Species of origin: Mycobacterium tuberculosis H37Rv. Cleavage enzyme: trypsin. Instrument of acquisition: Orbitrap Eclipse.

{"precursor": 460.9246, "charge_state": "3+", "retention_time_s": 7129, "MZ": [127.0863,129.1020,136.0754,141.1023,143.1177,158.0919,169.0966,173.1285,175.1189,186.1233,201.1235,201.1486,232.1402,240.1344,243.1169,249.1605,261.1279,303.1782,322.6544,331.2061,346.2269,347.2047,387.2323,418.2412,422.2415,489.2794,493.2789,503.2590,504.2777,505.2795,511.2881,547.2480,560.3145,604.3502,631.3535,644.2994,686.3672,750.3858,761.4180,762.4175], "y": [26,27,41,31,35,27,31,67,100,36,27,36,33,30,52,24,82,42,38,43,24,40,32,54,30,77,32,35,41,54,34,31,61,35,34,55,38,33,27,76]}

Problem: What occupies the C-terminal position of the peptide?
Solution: R = arginine.

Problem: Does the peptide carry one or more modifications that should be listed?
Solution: No modification to report.

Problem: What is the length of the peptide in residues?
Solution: 16 residues.

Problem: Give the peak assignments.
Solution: y1 (175.1189), y3 (347.2047), y4 (418.2412), y5 (489.2794), y6 (560.3145), y7 (631.3535), b2 (169.0966), b3 (240.1344), b6 (511.2881), y1-NH3 (158.0919), b6-H2O (493.2789), a2 (141.1023)

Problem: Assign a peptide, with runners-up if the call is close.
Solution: APAATVPAAAAAAATR
Certainty: 0.99
Could also be: none

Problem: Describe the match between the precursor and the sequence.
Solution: From the calculated m/z, 460.9246, an error of -0.1 ppm follows.

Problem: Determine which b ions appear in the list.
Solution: b2, b3 and b6.

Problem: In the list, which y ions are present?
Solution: y1, y3, y4, y5, y6 and y7.